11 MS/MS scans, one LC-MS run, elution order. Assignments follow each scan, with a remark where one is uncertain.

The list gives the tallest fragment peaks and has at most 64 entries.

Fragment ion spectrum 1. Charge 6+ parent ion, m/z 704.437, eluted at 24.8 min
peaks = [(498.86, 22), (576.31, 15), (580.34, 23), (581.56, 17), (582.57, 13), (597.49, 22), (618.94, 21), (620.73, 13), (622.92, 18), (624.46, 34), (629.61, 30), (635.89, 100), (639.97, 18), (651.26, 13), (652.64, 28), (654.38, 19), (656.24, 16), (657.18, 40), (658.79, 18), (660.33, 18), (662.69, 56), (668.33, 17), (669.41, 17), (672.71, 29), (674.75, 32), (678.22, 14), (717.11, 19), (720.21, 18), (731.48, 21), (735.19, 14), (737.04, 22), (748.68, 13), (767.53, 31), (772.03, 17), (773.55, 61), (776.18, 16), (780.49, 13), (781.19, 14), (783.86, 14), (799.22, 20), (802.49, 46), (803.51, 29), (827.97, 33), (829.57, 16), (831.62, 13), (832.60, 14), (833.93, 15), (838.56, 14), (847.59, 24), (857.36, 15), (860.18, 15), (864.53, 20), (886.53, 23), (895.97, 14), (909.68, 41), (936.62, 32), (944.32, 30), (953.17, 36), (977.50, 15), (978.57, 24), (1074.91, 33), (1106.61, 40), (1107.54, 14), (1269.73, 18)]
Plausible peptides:
- TLDHDRC[+57.0215]DQHTDC[+57.0215]YSC[+57.0215]TANTNDC[+57.0215]HWC[+57.0215]N[+0.9840]DHC[+57.0215]VPR (prob. 0.15)
- TLDHDRC[+57.0215]DQHTDC[+57.0215]YSC[+57.0215]TANTN[+0.9840]DC[+57.0215]HWC[+57.0215]NDHC[+57.0215]VPR (prob. 0.10)
- TLDHDRC[+57.0215]DQ[+0.9840]HTDC[+57.0215]YSC[+57.0215]TANTNDC[+57.0215]HWC[+57.0215]NDHC[+57.0215]VPR (prob. 0.05)
- TLDHDRC[+57.0215]DQHTDC[+57.0215]YSC[+57.0215]TAN[+0.9840]TNDC[+57.0215]HWC[+57.0215]NDHC[+57.0215]VPR (prob. 0.05)
Too few site-determining ions to place the modification firmly.
Measured neutral mass: 4220.578 Da
Fragment ions (top candidate): {"622.92": "y9^2+", "639.97": "b10^2+", "651.26": "y5-NH3", "668.33": "y5", "720.21": "y17^3+ or b6-H2O", "773.55": "y18^3+", "802.49": "y19^3+", "827.97": "b13^2+", "909.68": "b14^2+", "936.62": "y14^2+", "953.17": "b15^2+"}

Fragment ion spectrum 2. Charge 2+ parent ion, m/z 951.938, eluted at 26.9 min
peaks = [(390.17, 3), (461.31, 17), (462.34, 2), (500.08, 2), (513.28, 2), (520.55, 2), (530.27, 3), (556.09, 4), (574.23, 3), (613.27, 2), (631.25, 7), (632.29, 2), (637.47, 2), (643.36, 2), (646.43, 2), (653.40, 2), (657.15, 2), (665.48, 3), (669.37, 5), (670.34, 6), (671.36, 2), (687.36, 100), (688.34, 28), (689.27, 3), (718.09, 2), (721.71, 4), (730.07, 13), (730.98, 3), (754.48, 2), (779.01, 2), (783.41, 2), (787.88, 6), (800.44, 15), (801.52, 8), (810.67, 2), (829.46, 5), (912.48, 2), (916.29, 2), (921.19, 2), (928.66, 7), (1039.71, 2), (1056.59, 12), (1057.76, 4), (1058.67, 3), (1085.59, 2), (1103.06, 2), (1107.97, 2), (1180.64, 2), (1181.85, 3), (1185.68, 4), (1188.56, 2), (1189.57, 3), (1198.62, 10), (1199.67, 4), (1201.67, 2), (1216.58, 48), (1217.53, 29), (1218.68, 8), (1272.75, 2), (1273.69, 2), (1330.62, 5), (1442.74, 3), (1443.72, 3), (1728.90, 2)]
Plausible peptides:
- [+27.9949]-ATEDEGSEQKIPEATNR (prob. 0.65)
- AT[+27.9949]EDEGSEQKIPEATNR (prob. 0.10)
Too few site-determining ions to place the modification firmly.
Measured neutral mass: 1901.861 Da
Fragment ions (top candidate): {"390.17": "y3", "461.31": "y4", "462.34": "y4 M+1", "556.09": "b5-H2O", "574.23": "b5", "613.27": "b6-H2O", "631.25": "b6", "632.29": "b6 M+1", "665.48": "y12^2+", "669.37": "y6-H2O", "670.34": "y6-NH3", "671.36": "y6-NH3 M+1", "687.36": "y6", "688.34": "y6 M+1", "730.07": "y13^2+", "800.44": "y7", "801.52": "y7 M+1", "829.46": "b8-H2O", "928.66": "y8", "1056.59": "y9", "1057.76": "y9 M+1", "1085.59": "b10-H2O", "1185.68": "y10", "1188.56": "a11", "1198.62": "b11-H2O", "1216.58": "b11", "1217.53": "b11 M+1", "1442.74": "b13"}

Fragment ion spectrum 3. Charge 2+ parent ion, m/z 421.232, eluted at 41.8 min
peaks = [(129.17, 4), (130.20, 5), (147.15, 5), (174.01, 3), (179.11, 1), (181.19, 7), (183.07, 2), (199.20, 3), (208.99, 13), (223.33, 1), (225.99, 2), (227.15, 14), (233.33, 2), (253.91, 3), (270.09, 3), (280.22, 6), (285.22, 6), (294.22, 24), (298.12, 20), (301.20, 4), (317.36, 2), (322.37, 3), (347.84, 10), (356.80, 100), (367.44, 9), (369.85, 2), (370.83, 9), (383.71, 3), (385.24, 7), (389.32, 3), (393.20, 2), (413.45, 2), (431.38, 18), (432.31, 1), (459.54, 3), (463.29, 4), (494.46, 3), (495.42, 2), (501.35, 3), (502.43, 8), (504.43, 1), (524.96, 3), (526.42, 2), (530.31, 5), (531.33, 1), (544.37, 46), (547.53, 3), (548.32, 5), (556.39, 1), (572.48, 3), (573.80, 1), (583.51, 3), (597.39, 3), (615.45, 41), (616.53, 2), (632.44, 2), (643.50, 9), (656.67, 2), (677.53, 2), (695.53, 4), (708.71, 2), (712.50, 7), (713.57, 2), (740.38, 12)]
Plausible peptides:
- [+27.9949]-TPALHFK (prob. 0.65)
- T[+27.9949]PALHFK (prob. 0.15)
Too few site-determining ions to place the modification firmly.
Measured neutral mass: 840.449 Da
Fragment ions (top candidate): {"129.17": "y1-H2O", "147.15": "y1", "199.20": "a2", "208.99": "b2-H2O", "227.15": "b2", "270.09": "a3", "280.22": "b3-H2O", "294.22": "y2", "298.12": "b3", "356.80": "y6^2+", "393.20": "b4-H2O", "431.38": "y3", "432.31": "y3 M+1", "530.31": "b5-H2O", "531.33": "b5-H2O M+1", "544.37": "y4", "548.32": "b5", "597.39": "y5-H2O", "615.45": "y5", "616.53": "y5 M+1", "712.50": "y6", "713.57": "y6 M+1"}

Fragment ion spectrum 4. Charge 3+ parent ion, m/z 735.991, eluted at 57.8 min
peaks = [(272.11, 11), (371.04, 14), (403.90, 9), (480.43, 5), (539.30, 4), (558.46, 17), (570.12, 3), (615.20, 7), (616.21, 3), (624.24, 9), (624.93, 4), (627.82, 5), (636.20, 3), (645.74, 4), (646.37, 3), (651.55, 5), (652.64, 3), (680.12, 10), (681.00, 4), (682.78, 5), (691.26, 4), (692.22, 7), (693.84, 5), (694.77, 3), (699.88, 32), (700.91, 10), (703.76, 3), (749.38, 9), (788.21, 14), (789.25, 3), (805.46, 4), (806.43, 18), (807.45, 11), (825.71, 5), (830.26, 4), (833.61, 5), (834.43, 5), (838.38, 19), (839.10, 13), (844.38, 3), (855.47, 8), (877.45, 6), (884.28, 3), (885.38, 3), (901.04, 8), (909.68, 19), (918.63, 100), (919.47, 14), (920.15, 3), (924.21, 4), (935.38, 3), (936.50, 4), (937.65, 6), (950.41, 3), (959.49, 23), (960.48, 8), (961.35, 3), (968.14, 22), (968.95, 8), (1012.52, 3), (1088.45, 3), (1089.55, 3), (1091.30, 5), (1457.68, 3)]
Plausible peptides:
- [+27.9949]-GDAVC[+57.0215]TESGWRPLPSC[+57.0215]EEK (prob. 0.85)
Chemical formula: C91H140N26O34S2 | Cleavages seen: 9 of 18 | Measured neutral mass: 2204.951 Da | Residues the ladder does not order: G1-A3, E7-S8, P12-L13, P14-K19
Fragment ions: {"272.11": "b3", "371.04": "b4", "480.43": "y8^2+", "558.46": "y9^2+", "624.24": "b11^2+", "651.55": "y10^2+", "680.12": "y11^2+", "749.38": "y6", "788.21": "y13^2+", "838.38": "y14^2+", "844.38": "y7-H2O", "909.68": "y15-H2O^2+", "918.63": "y15^2+", "959.49": "y8", "960.48": "y8 M+1", "968.14": "y16^2+", "1091.30": "b10", "1457.68": "b13"}

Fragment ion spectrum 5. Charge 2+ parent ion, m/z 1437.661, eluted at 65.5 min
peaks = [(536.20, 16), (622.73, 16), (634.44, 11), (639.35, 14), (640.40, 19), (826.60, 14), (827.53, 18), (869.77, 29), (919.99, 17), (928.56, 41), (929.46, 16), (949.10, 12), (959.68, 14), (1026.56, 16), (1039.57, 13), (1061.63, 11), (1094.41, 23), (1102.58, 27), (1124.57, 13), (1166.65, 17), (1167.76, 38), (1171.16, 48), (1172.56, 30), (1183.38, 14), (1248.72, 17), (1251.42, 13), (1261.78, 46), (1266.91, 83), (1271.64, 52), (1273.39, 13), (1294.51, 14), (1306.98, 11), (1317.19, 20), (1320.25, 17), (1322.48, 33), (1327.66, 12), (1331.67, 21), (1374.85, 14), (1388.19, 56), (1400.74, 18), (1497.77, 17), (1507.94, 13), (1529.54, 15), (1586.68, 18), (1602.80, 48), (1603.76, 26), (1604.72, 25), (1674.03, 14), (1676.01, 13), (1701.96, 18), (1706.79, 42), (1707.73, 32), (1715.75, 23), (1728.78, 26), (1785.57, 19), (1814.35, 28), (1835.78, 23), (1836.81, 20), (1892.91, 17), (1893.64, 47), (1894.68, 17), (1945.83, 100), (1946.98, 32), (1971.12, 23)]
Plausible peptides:
- VLEPTLKSLGEC[+57.0215]C[+57.0215]DVEDSTTC[+57.0215]FNAK as its M+1 isotope (prob. 0.90)
Chemical formula: C119H193N31O45S3 | Cleavages seen: 9 of 24 | Measured neutral mass: 2873.307 Da (M+1 peak) | Residues the ladder does not order: V1-E3, P4-L9, C13-D14, E16-D17, S18-T20, C21-K25
Fragment ions: {"639.35": "y5", "928.56": "y8", "929.46": "y8 M+1", "1026.56": "y9-NH3", "1167.76": "b11", "1172.56": "y10", "1266.91": "y22^2+", "1271.64": "y11", "1327.66": "b12", "1602.80": "b14", "1603.76": "b14 M+1", "1701.96": "b15", "1706.79": "y14", "1707.73": "y14 M+1", "1835.78": "y15", "1836.81": "y15 M+1", "1892.91": "y16", "1945.83": "b17", "1946.98": "b17 M+1"}

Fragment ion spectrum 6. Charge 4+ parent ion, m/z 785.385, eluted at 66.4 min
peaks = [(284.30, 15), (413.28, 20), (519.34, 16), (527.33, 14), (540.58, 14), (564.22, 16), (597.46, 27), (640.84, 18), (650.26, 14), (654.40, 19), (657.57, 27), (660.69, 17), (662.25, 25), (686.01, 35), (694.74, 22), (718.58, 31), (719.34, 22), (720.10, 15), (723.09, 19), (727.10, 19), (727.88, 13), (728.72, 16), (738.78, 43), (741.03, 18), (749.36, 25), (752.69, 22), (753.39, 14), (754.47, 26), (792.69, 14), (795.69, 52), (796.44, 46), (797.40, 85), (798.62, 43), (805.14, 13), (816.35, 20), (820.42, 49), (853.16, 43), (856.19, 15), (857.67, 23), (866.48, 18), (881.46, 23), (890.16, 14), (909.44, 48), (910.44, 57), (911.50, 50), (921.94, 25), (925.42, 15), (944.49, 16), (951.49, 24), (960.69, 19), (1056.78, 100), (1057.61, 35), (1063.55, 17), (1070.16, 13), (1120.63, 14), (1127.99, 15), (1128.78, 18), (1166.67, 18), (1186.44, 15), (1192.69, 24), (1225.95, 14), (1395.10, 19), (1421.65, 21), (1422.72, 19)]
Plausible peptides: unidentified
Measured neutral mass: 3137.511 Da

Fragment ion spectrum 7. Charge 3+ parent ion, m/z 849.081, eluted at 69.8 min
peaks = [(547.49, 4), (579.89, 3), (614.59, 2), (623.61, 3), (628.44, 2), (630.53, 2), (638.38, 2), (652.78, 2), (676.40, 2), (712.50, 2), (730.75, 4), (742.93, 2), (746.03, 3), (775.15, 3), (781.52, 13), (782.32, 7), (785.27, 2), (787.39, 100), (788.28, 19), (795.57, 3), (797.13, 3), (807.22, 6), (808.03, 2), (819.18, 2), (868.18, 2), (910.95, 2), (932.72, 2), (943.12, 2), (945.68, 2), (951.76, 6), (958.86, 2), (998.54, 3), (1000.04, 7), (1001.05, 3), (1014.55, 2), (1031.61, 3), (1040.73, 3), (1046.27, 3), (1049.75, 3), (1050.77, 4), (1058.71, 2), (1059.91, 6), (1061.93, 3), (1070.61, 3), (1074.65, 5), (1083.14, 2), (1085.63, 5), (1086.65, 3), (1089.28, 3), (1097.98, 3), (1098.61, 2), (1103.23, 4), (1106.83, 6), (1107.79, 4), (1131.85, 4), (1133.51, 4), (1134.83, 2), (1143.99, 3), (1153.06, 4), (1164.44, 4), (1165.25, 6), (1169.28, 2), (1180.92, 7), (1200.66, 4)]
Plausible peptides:
- GMTRPLSTLISSSQ[+0.9840]SC[+57.0215]QYTLDAK (prob. 0.50)
Measured neutral mass: 2544.221 Da
Fragment ions: {"998.54": "y8", "1070.61": "b10", "1085.63": "y9", "1086.65": "y9 M+1"}

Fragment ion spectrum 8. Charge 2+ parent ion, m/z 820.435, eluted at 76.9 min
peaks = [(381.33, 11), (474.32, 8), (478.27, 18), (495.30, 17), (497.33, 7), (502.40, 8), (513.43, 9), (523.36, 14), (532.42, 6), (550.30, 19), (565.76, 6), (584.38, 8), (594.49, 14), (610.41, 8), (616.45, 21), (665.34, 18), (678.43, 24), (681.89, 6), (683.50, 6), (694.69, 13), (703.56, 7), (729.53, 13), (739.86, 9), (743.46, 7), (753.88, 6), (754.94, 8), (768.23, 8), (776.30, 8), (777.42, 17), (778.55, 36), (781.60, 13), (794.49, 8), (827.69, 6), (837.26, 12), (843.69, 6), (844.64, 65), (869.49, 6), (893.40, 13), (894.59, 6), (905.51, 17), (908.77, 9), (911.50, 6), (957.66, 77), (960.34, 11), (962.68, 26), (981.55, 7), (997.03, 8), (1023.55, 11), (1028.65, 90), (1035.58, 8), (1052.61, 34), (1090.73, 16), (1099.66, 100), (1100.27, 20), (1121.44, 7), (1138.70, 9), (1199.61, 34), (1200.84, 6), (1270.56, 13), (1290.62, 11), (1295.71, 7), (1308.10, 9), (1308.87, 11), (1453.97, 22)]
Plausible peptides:
- SVSD[-18.0106]GIAALDLNAVANK (prob. 0.55)
- SVS[-18.0106]DGIAALDLNAVANK (prob. 0.25)
- S[-18.0106]VSDGIAALDLNAVANK (prob. 0.05)
Too few site-determining ions to place the modification firmly.
Measured neutral mass: 1638.855 Da
Fragment ions (top candidate): {"502.40": "y5", "513.43": "a6", "523.36": "b6-H2O", "584.38": "a7", "594.49": "b7-H2O", "616.45": "y6", "665.34": "b8-H2O", "683.50": "b8", "729.53": "y7", "778.55": "b9-H2O", "844.64": "y8", "911.50": "b10", "957.66": "y9", "1028.65": "y10", "1099.66": "y11", "1138.70": "b12", "1308.87": "b14", "1453.97": "y15"}

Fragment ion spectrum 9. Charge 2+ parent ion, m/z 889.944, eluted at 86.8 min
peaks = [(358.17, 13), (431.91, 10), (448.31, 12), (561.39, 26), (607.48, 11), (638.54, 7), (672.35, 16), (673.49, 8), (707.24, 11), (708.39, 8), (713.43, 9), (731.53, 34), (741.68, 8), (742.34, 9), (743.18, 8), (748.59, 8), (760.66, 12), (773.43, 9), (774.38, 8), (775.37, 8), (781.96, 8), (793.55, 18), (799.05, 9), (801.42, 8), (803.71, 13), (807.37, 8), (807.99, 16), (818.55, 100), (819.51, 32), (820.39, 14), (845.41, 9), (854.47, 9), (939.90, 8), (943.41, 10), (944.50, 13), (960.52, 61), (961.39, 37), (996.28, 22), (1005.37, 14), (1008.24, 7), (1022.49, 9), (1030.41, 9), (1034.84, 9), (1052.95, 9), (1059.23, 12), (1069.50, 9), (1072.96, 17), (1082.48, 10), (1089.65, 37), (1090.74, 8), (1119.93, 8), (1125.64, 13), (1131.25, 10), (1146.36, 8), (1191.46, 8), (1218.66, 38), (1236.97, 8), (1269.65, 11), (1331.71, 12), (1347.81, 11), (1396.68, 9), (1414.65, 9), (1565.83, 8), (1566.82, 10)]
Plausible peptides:
- VNW[+31.9898]EEEAASGLLTSLK (prob. 0.90)
Chemical formula: C77H123N19O29 | Cleavages seen: 9 of 15 | Measured neutral mass: 1777.873 Da | Residues the ladder does not order: V1-N2, G10-L11, T13-K16
Fragment ions: {"448.31": "y4", "561.39": "y5", "672.35": "b5-H2O", "673.49": "b5-H2O M+1", "713.43": "y7-H2O", "731.53": "y7", "801.42": "b6-H2O or y8-NH3", "818.55": "y8", "819.51": "y8 M+1", "943.41": "b8-H2O", "944.50": "b8-NH3", "960.52": "y10", "1030.41": "b9-H2O", "1089.65": "y11", "1090.74": "y11 M+1", "1218.66": "y12", "1331.71": "b12", "1347.81": "y13", "1414.65": "b13-H2O", "1565.83": "y14"}

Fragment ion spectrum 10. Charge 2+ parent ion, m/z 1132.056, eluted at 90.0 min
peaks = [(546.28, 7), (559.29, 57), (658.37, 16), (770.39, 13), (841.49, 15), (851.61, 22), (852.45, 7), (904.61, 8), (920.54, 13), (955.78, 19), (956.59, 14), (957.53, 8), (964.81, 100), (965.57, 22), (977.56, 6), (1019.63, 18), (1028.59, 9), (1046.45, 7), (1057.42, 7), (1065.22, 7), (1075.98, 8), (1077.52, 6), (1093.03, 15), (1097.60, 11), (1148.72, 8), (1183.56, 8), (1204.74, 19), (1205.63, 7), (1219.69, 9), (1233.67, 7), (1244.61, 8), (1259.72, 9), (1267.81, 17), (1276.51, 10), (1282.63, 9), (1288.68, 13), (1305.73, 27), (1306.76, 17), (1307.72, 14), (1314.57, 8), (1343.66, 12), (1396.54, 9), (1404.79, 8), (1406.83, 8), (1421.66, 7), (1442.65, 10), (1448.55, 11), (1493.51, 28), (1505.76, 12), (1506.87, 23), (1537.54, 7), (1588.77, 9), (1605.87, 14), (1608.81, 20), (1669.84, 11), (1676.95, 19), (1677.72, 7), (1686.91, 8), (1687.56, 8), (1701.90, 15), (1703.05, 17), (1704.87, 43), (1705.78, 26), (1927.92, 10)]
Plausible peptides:
- [+27.9949]-KLGQSLDC[+57.0215]NAEVYVVPWEK (prob. 0.40)
- KLGQS[+27.9949]LDC[+57.0215]NAEVYVVPWEK (prob. 0.20)
- K[+27.9949]LGQSLDC[+57.0215]NAEVYVVPWEK (prob. 0.15)
Too few site-determining ions to place the modification firmly.
Measured neutral mass: 2262.097 Da
Fragment ions (top candidate): {"559.29": "y4", "658.37": "y5", "770.39": "b7", "920.54": "y7", "1019.63": "y8", "1097.60": "b10-H2O", "1148.72": "y9", "1219.69": "y10", "1244.61": "b11", "1343.66": "b12", "1506.87": "b13", "1588.77": "b14-NH3", "1605.87": "b14", "1608.81": "y13", "1686.91": "b15-H2O", "1704.87": "b15", "1705.78": "b15 M+1"}

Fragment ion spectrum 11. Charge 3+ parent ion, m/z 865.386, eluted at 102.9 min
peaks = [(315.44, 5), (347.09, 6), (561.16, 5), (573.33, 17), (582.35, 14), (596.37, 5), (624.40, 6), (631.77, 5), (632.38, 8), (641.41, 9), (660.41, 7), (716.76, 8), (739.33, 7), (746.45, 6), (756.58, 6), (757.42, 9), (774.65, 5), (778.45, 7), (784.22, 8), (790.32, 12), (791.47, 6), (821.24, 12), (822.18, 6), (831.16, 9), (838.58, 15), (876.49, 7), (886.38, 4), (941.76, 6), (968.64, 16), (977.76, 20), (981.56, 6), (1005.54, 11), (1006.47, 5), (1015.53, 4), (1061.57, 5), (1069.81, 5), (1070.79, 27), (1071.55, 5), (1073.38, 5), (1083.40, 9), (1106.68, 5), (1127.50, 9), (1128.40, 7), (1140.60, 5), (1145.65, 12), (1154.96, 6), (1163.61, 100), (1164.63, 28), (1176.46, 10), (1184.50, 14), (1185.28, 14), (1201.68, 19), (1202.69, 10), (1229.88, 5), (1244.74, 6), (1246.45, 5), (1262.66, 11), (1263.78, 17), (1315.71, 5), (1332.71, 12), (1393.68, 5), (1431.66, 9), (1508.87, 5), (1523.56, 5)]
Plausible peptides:
- LLNNWDVC[+57.0215]ADMVGT[-18.0106]FTDTEDPAK (prob. 0.40)
- LLNNWDVC[+57.0215]ADMVGTFTD[-18.0106]TEDPAK (prob. 0.30)
- LLNNWDVC[+57.0215]ADMVGTFT[-18.0106]DTEDPAK (prob. 0.05)
Too few site-determining ions to place the modification firmly.
Measured neutral mass: 2593.136 Da
Fragment ions (top candidate): {"573.33": "y11-H2O^2+", "582.35": "y11^2+", "624.40": "b5-NH3", "631.77": "y12^2+", "641.41": "b5", "660.41": "y6", "739.33": "b6-NH3", "757.42": "y7-H2O", "790.32": "y15^2+", "876.49": "y8", "977.76": "y18^2+", "1005.54": "y9-H2O", "1015.53": "b8", "1061.57": "y19-H2O^2+", "1070.79": "y19^2+", "1083.40": "b19^2+", "1106.68": "y10", "1127.50": "y20^2+", "1140.60": "b20^2+", "1163.61": "y11", "1164.63": "y11 M+1", "1184.50": "y21^2+ or b10-NH3", "1201.68": "b10", "1202.69": "b10 M+1", "1244.74": "y12-H2O", "1262.66": "y12", "1332.71": "b11", "1393.68": "y13", "1431.66": "b12", "1508.87": "y14"}

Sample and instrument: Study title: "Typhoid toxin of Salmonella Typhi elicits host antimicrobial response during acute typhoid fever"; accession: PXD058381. Taxonomy: Homo sapiens. The sample: material: blood plasma, immunodepleted of 14 abundant proteins. Cleaved with trypsin. Data were collected with CID fragmentation on LTQ Orbitrap Elite. Expect fragment mass errors of up to 0.5 m/z.